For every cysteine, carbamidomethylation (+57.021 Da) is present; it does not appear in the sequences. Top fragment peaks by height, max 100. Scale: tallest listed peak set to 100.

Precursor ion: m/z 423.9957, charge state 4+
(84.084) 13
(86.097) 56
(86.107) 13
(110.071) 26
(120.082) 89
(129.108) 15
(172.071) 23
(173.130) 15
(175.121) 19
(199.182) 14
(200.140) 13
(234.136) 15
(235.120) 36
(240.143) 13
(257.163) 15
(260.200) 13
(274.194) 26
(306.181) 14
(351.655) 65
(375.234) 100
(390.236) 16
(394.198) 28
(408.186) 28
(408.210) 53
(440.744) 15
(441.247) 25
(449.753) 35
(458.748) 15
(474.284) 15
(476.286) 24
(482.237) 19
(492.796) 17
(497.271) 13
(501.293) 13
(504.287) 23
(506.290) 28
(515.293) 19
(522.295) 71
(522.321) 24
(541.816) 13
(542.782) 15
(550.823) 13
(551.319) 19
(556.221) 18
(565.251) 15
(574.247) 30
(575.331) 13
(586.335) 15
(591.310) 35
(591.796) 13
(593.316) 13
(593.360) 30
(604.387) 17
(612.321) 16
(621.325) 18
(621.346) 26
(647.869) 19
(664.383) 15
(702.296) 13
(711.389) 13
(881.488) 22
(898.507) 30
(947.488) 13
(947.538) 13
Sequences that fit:
  QLLHHVSTLAAFTVR (highly likely)
Mods: none | Monoisotopic mass: 1691.9471 Da | Precursor error: +3.9 ppm | Matched intensity: 42% | Bond coverage: 6 of 14 | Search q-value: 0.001 | Protein match: Cytochrome P450 2S1 (CYP2S1, Q96SQ9) | Organism: Homo sapiens | Precursor neutral mass: 1691.954 Da
Peak assignments:
86.097,Imm-L/I
110.071,Imm-H
120.082,Imm-F
175.121,y(1)
257.163,y(2)-NH3
375.234,y(3)
449.753,b(8)-H2O(2+)
458.748,b(8)(2+)
474.284,b(4)-H2O
501.293,int LLHH
504.287,y(4)-H2O
506.290,b(9)-H2O(2+)
515.293,b(9)(2+)
522.295,y(4)
541.816,b(10)-H2O(2+)
550.823,b(10)(2+)
575.331,y(5)-H2O
586.335,b(11)(2+)
612.321,b(5)-NH3
664.383,y(6)
711.389,b(6)-NH3
947.538,y(9)-H2O

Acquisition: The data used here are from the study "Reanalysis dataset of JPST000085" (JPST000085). Source species: Homo sapiens. The sample: strain: 585A1 induced pluripotent stem cell line; material: cells. The protease here was trypsin. Note that the instrument was TripleTOF 5600.